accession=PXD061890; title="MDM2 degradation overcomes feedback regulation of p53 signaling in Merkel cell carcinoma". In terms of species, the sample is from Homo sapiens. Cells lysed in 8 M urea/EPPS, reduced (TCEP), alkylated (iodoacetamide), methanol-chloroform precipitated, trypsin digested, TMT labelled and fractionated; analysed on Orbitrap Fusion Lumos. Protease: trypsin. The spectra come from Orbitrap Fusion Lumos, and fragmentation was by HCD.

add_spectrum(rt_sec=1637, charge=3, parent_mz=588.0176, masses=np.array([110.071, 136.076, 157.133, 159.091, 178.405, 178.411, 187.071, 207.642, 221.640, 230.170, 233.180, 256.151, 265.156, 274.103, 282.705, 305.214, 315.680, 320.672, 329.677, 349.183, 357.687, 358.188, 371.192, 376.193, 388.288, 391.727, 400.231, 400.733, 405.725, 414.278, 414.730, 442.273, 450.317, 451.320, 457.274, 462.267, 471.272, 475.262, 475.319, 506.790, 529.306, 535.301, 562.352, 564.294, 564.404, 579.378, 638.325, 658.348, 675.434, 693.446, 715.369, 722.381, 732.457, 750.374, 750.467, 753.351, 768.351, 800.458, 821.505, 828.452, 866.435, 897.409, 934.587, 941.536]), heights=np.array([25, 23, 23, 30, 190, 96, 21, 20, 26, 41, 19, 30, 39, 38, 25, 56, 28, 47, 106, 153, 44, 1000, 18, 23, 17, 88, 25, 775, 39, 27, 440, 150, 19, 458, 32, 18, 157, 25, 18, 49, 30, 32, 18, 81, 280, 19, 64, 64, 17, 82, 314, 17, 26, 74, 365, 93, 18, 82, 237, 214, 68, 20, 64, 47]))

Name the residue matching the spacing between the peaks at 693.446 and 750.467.
The two peaks differ by 57.021; this matches glycine (G), residue mass 57.021.

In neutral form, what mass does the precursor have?
A neutral mass of 1761.031 Da follows from (m/z − 1.00728) × 3.

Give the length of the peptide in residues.
Residues: 11.

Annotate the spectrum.
  451.320 y1 +K[+304.2071]
  564.404 y2 +L
  282.705 y2^2
  693.446 y3 +E
  750.467 y4 +G
  821.505 y5 +A
  934.587 y6 +L
  442.273 b1 +[+304.2071]-H
  221.640 b1^2
  529.306 b2 +S
  265.156 b2^2
  658.348 b3 +E
  329.677 b3^2
  715.369 b4 +G
  358.188 b4^2
  828.452 b5 +I
  414.730 b5^2
  941.536 b6 +L
  471.272 b6^2
  506.790 b7^2 +A
  535.301 b8^2 +G
  675.434 y3-H2O
  732.457 y4-H2O
  256.151 b2-H2O^2
  320.672 b3-H2O^2
  349.183 b4-H2O^2
  405.725 b5-H2O^2
  462.267 b6-H2O^2
  414.278 a1
  800.458 a5
  187.071 internal-EG
  274.103 internal-SEG
  371.192 internal-LAGE
  110.071 immonium H
  305.214 intact tag

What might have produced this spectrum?
[+304.2071]-HSEGILAGELK[+304.2071] (confidence 99%)

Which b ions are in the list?
b1, b2, b3, b4, b5, b6, b7 and b8.

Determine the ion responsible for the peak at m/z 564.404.
m/z: 564.404 | Ion: y2 | Description: the last 2 residues (LK), charge 1+